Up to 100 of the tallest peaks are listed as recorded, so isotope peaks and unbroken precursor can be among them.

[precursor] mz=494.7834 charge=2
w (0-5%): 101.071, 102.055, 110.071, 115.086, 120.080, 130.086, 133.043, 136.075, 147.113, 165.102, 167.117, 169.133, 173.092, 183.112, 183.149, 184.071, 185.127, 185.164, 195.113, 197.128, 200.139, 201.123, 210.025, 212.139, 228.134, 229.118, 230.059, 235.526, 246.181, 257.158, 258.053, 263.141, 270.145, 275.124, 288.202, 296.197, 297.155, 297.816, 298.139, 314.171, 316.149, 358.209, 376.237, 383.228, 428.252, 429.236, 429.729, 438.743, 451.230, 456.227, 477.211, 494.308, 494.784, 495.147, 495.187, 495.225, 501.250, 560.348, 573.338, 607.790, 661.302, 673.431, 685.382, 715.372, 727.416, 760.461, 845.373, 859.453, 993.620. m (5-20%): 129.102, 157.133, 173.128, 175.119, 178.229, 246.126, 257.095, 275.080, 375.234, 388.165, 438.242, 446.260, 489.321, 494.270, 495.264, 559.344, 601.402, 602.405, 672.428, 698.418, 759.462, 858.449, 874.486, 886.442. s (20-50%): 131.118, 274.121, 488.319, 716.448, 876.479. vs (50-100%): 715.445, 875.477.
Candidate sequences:
1. IC(+57.02)NLLSIR 99%
PTMs: carbamidomethylation on C2 | Calculated mass: 987.5535 Da | Explained intensity: 65% | Backbone bonds with an ion: 7 of 7 | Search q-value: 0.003 | From protein: Uncharacterized protein (A0A8W8L0A8) | Location: 118-125 | Neutral mass: 987.552 Da | Termini: one end was not made by the enzyme
Peaks accounted for: 133.04 -> imm(C(cam)), 173.13 -> LS-28 internal, 175.12 -> y(1), 183.11 -> LS-18 internal, 200.14 -> NL-28 internal, 201.12 -> LS internal, 228.13 -> NL internal, 246.13 -> a(2), 274.12 -> b(2), 275.08 -> C(+57.02)N internal, 275.12 -> b(2) iso1, 288.20 -> y(2), 358.21 -> y(3)-17, 375.23 -> y(3), 376.24 -> y(3) iso1, 388.17 -> b(3), 428.25 -> NLLS internal, 429.24 -> y(7)-18^2, 429.73 -> y(7)-17^2, 438.24 -> y(7)^2, 438.74 -> y(7)^2 iso1, 488.32 -> y(4), 489.32 -> y(4) iso1, 494.78 -> p^2, 501.25 -> b(4), 601.40 -> y(5), 602.41 -> y(5) iso1, 698.42 -> y(6)-17, 715.45 -> y(6), 716.45 -> y(6) iso1, 858.45 -> y(7)-17, 859.45 -> y(7)-17 iso1, 875.48 -> y(7), 876.48 -> y(7) iso1

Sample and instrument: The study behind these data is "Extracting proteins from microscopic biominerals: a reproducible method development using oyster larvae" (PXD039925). Taxon: Magallana hongkongensis. Sample conditions: material: larval shell; time: larva. Digestion enzyme: trypsin. Precursors were fragmented using HCD; instrument: Orbitrap Fusion Lumos.